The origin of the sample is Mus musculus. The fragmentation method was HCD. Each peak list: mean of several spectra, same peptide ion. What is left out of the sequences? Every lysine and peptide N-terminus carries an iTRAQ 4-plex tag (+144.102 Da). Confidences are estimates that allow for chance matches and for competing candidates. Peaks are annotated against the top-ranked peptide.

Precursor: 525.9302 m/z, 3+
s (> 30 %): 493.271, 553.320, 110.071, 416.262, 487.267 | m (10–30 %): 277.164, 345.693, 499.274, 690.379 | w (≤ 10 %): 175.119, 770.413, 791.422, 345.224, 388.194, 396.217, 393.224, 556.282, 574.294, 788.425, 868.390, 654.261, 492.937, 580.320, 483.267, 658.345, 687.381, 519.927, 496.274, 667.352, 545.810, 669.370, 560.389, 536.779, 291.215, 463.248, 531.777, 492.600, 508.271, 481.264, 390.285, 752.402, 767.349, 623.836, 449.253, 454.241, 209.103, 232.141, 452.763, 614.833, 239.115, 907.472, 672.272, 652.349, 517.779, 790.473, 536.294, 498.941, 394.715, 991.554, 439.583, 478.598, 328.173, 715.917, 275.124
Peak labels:
p-H3PO4+++	493.27
y5	553.32
H immonium	110.07
y4	416.26
b4-H3PO4	487.27
y5++	277.16
y6++	345.69
y6	690.38
y1	175.12
y7	791.42
y3	345.22
b3-H3PO4	388.19
y7++	396.22
b5-H3PO4	574.29
b7-H3PO4	788.43
b7-H2O	868.39
b5-H2O	654.26
y11-H3PO4++	580.32
b6-H3PO4	687.38
p-H2O+++	519.93
y9++	496.27
y10++	545.81
b8-H3PO4++	463.25
b9-H3PO4++	531.78
b6-H2O	767.35
y12-H3PO4++	623.84
internal HA	209.10
b1	232.14
y8++	452.76
internal TH	239.12
b5	672.27
b12-H3PO4++	652.35
y5-NH3	536.29
internal HH	275.12
Rank 1: SSS[Phospho]VSLTHHAGLR
Est. probability: 75%
Other candidates: SS[Phospho]SVSLTHHAGLR [20%]
Same sequence; the site is what is uncertain.
Protein: cGMP-inhibited 3',5'-cyclic phosphodiesterase 3B (Pde3b, Q61409)